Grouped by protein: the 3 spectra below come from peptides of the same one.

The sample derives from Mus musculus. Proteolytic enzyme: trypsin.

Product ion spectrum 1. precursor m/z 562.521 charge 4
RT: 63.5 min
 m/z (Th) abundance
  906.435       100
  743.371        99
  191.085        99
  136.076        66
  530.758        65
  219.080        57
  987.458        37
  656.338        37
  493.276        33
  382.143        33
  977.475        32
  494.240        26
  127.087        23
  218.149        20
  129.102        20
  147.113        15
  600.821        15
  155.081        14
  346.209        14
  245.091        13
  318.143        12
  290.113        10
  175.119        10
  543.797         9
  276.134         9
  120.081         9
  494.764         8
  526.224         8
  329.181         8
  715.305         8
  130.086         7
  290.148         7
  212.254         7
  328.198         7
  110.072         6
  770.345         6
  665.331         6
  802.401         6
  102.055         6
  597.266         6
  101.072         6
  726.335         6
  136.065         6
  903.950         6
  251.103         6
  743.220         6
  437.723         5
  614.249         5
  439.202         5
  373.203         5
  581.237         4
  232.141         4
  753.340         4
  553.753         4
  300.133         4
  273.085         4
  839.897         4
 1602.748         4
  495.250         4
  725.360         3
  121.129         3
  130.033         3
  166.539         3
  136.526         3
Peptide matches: {"SSEHKN[Deamidated]AYENVLEEEGRVR": "95%"}
What each peak is:
102.055: Imm-E
110.072: Imm-H
136.076: Imm-Y
175.119: y1
276.134: b5-H2O 2+
373.203: y6 2+
437.723: y7 2+
543.797: y9 2+
581.237: b10 2+
600.821: y10 2+
656.338: y11-H2O 2+
665.331: y11 2+
839.897: y14 2+
903.950: y15 2+
987.458: b17 2+

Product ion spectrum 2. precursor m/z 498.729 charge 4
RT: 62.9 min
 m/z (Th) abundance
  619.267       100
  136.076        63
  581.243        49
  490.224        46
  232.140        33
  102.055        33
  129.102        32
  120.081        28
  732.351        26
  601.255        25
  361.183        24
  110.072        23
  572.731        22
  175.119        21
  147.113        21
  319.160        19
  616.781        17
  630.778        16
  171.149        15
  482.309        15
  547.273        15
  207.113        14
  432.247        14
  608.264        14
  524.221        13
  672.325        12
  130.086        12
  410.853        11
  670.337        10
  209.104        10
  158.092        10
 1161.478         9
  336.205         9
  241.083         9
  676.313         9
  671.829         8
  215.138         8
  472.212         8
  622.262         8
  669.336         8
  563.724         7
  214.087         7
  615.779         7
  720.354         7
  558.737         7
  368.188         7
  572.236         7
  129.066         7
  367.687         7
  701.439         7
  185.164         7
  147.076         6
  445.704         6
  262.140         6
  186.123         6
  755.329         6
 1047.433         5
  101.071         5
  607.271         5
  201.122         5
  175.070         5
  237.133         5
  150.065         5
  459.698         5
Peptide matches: {"SSEHKN[Deamidated]AYENVLEEEGR": "90%"}
What each peak is:
102.055: Imm-E
110.072: Imm-H
136.076: Imm-Y
147.076: a2
158.092: y1-NH3
175.070: b2
175.119: y1
232.140: y2
361.183: y3
459.698: b8 2+
472.212: y4-H2O
490.224: y4
524.221: b9 2+
572.236: b10-H2O 2+
572.731: b10-NH3 2+
581.243: b10 2+
601.255: y5-H2O
619.267: y5
622.262: b11-NH3 2+
630.778: b11 2+
732.351: y6
755.329: b7
1047.433: b9
1161.478: b10

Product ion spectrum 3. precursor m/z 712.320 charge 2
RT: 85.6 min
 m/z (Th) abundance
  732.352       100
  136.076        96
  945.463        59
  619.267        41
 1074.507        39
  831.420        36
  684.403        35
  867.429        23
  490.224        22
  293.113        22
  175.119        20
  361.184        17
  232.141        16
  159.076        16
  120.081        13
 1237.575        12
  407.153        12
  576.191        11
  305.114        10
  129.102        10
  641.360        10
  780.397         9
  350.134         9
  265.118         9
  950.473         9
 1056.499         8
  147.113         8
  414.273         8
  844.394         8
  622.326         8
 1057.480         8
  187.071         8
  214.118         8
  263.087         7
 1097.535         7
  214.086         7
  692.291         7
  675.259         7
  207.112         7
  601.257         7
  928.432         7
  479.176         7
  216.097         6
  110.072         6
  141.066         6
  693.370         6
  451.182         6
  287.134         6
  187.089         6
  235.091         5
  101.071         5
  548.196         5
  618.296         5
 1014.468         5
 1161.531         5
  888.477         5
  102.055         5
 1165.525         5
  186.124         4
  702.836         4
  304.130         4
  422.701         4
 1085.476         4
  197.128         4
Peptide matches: {"N[Deamidated]AYENVLEEEGR": "98%"}
What each peak is:
102.055: Imm-E
136.076: Imm-Y
159.076: a2
175.119: y1
186.124: internal NV-CO
187.071: b2
214.118: internal NV
232.141: y2
265.118: internal YE-CO
293.113: internal YE
350.134: b3
361.184: y3
407.153: internal YEN
451.182: a4
479.176: b4
490.224: y4
576.191: b5-NH3
601.257: y5-H2O
619.267: y5
675.259: b6-NH3
692.291: b6
732.352: y6
831.420: y7
928.432: y8-NH3
945.463: y8
1056.499: y9-H2O
1057.480: y9-NH3
1074.507: y9
1237.575: y10

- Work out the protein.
  PDZK1-interacting protein 1 (Pdzk1ip1, Q9CQH0).

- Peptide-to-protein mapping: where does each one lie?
  SSEHKNAYENVLEEEGR (92-108), SSEHKNAYENVLEEEGRVR (92-110), NAYENVLEEEGR (97-108).

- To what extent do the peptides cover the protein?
  19 of 114 residues covered (17%).